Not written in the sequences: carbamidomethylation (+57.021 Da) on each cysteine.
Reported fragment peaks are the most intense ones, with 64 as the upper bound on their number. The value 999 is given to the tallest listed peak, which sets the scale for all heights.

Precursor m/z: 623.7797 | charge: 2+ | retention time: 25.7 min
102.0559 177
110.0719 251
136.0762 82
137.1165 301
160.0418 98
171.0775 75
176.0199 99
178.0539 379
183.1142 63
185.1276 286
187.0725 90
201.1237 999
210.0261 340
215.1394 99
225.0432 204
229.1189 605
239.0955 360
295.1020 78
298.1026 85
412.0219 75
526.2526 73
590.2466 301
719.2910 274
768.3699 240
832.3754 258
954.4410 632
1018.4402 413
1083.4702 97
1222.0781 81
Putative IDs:
1. VEGELEEM[Oxidation]ER[Label:13C(6)15N(4)] (confidence 99%)
Calculated monoisotopic mass: 1245.5423 Da
Share of listed intensity explained: 58%
Bonds covered: 5 of 9
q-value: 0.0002
Matched peaks: 201.1237 a2, 954.4410 y8-CH4SO, 229.1189 b2, 1018.4402 y8, 590.2466 y4, 185.1276 y1, 719.2910 y5, 832.3754 y6, 102.0559 Imm-E, 187.0725 int(EG), 526.2526 y4-CH4SO

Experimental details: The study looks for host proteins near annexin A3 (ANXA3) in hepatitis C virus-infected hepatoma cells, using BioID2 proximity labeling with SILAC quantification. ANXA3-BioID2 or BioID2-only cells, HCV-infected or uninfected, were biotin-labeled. Protease used: trypsin. Note that the data were acquired on Q Exactive with HCD fragmentation.